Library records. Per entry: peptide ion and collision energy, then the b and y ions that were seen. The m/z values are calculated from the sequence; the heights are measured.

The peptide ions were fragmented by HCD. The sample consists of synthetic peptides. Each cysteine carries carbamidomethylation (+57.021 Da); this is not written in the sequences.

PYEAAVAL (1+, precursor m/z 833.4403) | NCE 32
203.139 3 y2
261.123 55 b2
390.166 100 b3
461.203 83 b4
532.240 100 b5
631.309 25 b6
702.346 7 b7

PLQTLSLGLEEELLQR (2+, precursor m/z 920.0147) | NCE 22
175.119 13 y1
211.144 6 b2
303.178 17 y2
339.203 39 b3
416.262 21 y3
440.250 19 b4
529.346 14 y4
553.334 42 b5
640.366 23 b6
658.388 8 y5
753.451 24 b7
787.431 16 y6
810.472 10 b8
814.946 19 y14++
871.488 4 y15++
916.473 34 y7
923.556 13 b9
1029.557 19 y8
1052.599 10 b10
1086.579 100 y9
1181.641 5 b11
1199.663 27 y10
1286.695 70 y11
1310.684 5 b12
1399.779 12 y12
1423.768 6 b13
1500.827 17 y13
1536.852 7 b14
1628.885 4 y14
1664.911 4 b15

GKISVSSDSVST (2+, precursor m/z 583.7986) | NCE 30
120.066 36 y1
186.124 8 b2
207.098 100 y2
299.208 1 b3
306.166 2 y3
387.703 4 b8++
431.219 18 b9++
480.753 5 b10++
485.308 12 b5
524.269 22 b11++
572.340 7 b6
659.372 5 b7
774.399 14 b8
861.431 53 b9
960.500 56 b10
1047.532 10 b11

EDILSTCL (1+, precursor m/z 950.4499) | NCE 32
245.077 80 b2
292.133 84 y2
358.161 100 b3
393.180 19 y3
471.245 19 b4
480.212 8 y4
558.277 8 b5
593.296 3 y5
659.325 6 b6